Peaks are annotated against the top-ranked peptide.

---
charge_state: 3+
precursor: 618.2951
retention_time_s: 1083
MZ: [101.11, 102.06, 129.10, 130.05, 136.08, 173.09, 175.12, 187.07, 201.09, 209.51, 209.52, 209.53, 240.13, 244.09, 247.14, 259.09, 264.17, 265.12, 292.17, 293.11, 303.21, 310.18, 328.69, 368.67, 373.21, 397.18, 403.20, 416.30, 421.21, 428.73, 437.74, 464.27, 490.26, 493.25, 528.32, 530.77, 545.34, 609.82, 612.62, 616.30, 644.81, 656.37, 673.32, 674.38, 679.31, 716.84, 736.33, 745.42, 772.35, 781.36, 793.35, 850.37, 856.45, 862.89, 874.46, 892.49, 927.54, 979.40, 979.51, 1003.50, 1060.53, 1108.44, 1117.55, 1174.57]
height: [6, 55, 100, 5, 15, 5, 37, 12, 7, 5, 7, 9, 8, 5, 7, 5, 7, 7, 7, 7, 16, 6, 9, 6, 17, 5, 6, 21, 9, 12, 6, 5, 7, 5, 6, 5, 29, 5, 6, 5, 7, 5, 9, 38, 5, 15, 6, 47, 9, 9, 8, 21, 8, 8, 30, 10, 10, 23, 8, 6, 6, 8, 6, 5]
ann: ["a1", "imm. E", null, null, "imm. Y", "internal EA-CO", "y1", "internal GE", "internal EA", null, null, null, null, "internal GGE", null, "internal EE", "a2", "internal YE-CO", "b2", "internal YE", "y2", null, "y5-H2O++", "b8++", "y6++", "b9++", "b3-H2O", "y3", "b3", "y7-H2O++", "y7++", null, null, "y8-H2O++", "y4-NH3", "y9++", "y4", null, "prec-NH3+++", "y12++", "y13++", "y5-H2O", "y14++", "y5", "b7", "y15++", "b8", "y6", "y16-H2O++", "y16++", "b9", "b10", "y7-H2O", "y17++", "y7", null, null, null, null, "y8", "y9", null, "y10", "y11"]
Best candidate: KYESGGGGGGEEAEEIKR
ID confidence: 99%
Modified residues: none
Chemical formula: C76H121N23O31
Theoretical neutral mass: 1851.8599 Da
Error: +1.9 ppm
Cleavages seen: 17 of 17
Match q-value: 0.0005
Measured neutral mass: 1851.863 Da
Cleavage: one end was not made by the enzyme
Order taken from the database: none

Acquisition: Sample from Macrostomum lignano. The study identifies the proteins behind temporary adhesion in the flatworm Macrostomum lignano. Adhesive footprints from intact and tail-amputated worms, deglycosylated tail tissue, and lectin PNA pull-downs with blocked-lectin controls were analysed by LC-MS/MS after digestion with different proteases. Sample details: strain: DV1; material: tail tissue; extract: deglycosylated. Proteins were subjected to digestion with Lys-N. The measurements used Q Exactive as the mass spectrometer and HCD for fragmentation.